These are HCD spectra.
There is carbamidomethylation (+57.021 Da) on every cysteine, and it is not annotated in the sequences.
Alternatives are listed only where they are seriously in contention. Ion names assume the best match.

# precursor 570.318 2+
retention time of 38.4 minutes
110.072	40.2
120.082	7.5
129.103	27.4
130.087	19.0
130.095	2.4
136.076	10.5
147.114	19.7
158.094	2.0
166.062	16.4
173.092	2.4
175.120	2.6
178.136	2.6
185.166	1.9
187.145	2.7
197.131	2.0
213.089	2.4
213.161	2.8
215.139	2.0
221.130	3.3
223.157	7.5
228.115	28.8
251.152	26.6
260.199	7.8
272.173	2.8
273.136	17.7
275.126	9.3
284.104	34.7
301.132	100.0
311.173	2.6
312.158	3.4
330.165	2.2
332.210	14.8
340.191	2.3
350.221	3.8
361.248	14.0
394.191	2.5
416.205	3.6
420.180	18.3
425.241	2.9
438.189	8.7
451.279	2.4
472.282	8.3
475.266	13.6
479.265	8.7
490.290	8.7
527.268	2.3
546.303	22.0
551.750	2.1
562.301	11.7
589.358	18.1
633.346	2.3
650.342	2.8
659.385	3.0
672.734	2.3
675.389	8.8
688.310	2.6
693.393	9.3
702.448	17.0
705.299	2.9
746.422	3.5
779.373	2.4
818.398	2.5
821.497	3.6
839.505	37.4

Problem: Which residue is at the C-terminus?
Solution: Lysine, symbol K.

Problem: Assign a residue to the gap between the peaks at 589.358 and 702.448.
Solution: gap=113.090; residue=leucine or isoleucine (L/I); residue mass=113.084

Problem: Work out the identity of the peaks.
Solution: 110.072 H immonium; 129.103 y1-18; 130.087 y1-17; 136.076 Y immonium; 147.114 y1; 185.166 internal LV-28; 187.145 internal TL-28; 197.131 internal TL-18; 213.161 internal LV; 215.139 internal TL; 223.157 internal HL-28; 251.152 internal HL; 260.199 y2; 273.136 a2; 275.126 internal HH; 301.132 b2; 312.158 internal VET-18; 330.165 internal VET; 350.221 internal HLV; 361.248 y3; 420.180 b3-18; 438.189 b3; 472.282 y4-18; 479.265 internal HLVE; 490.290 y4; 589.358 y5; 650.342 b5; 702.448 y6; 821.497 y7-18; 839.505 y7

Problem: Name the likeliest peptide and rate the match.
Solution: YHHLVETLK
Probability correct: 0.99
Could also be: nothing close